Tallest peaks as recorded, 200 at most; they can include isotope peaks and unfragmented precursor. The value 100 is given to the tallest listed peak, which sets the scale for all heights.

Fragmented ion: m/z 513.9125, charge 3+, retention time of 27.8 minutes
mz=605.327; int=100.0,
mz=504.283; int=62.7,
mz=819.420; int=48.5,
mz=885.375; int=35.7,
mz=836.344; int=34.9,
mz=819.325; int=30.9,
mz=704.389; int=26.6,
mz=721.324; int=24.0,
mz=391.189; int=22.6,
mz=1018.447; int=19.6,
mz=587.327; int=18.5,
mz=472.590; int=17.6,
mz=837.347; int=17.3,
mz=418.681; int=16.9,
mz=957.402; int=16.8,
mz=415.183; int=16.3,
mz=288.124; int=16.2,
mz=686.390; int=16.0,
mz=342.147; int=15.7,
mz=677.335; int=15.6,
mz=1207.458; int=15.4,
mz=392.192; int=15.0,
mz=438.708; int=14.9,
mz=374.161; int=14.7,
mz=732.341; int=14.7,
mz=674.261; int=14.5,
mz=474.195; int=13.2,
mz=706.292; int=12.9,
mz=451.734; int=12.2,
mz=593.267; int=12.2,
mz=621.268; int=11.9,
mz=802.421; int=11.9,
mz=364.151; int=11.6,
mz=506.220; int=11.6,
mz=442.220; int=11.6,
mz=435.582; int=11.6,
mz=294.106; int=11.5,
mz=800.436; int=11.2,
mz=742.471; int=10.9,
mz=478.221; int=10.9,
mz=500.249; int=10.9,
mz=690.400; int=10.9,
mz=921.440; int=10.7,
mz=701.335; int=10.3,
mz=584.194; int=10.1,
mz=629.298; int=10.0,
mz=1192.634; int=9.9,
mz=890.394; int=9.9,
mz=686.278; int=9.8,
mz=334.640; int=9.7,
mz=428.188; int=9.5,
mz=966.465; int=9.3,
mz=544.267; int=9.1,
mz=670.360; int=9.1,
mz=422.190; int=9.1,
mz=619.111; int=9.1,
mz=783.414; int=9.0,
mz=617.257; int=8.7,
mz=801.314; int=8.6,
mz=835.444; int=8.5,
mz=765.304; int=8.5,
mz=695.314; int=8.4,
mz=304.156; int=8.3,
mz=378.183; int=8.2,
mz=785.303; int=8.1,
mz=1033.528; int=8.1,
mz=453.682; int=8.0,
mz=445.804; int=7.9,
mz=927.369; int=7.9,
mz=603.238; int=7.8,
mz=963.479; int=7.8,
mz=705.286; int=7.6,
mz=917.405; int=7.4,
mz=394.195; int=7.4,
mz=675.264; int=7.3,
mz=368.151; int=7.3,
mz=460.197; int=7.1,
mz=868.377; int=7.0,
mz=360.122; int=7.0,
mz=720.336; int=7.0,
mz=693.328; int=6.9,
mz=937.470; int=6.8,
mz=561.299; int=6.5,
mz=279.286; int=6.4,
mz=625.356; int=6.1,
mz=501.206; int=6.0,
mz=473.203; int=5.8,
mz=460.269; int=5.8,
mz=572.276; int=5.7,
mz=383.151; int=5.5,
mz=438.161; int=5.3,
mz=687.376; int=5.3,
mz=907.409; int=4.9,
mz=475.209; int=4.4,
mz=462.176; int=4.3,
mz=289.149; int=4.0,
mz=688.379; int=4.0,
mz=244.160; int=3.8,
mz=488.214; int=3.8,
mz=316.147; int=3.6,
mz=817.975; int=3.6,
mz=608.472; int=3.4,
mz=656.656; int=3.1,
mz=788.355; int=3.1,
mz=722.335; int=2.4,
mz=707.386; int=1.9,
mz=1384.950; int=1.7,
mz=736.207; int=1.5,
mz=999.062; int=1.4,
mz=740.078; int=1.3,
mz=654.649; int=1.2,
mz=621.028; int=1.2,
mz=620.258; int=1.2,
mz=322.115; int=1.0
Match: DKDNFTDVTLSER (confidence 99%)
Modified residues: none; Chemical formula: C64H102N18O26; Calculated monoisotopic mass: 1538.7213 Da; Precursor error: -3.6 ppm; Intensity explained: 40%; Bonds covered: 8 of 12; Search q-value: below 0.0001
Identified fragments: 304.156 -> y_2 | 364.151 -> FTD internal | 374.161 -> y_3-NH3 | 391.189 -> y_3 | 418.681 -> b_7++ | 451.734 -> y_8-H2O++ | 473.203 -> b_4 | 504.283 -> y_4 | 587.327 -> y_5-H2O | 603.238 -> b_5-NH3 | 605.327 -> y_5 | 620.258 -> b_5 | 686.390 -> y_6-H2O | 687.376 -> y_6-NH3 | 688.379 -> y_6-NH3 iso1 | 704.389 -> y_6 | 721.324 -> b_6 | 819.325 -> b_7-NH3 | 819.420 -> y_7 | 836.344 -> b_7 | 837.347 -> b_7 iso1 | 917.405 -> b_8-H2O | 1018.447 -> b_9-H2O

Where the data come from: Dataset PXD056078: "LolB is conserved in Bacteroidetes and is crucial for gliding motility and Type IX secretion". The specimen is from Flavobacterium johnsoniae. The digest was prepared with trypsin. Acquisition was done on timsTOF Pro.